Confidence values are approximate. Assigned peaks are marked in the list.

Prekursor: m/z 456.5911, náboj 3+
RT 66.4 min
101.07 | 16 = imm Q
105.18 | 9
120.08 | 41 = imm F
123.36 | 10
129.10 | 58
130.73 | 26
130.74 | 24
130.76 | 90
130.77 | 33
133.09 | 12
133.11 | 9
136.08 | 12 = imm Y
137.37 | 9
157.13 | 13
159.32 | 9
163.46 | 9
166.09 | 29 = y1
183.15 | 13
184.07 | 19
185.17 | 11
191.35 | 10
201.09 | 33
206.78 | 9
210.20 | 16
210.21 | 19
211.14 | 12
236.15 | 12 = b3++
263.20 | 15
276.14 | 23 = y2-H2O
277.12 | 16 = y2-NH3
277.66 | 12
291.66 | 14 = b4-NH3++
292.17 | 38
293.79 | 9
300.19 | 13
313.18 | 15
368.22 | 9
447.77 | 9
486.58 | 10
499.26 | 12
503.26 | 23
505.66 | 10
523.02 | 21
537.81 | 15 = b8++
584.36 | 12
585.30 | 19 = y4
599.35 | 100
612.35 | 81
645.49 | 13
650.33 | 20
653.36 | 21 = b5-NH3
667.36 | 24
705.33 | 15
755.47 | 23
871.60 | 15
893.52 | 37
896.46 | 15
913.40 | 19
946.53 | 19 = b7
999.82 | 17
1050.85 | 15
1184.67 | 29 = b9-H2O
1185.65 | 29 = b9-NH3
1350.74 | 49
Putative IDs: {"KRWQAIYKQF": "99%"}
Calculated monoisotopic mass: 1366.7510 Da | Backbone bonds with an ion: 5 of 9 | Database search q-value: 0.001 | Taxon: Homo sapiens

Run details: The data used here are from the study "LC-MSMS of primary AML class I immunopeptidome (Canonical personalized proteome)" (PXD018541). Species of origin: Homo sapiens. Experimental condition: material: xenograft tumor from NSG mouse; clinical group: acute myeloid leukemia; extract: MHC class I peptides. The spectra come from peptides that were not subjected to protease digestion. Instrument for these spectra: Q Exactive HF.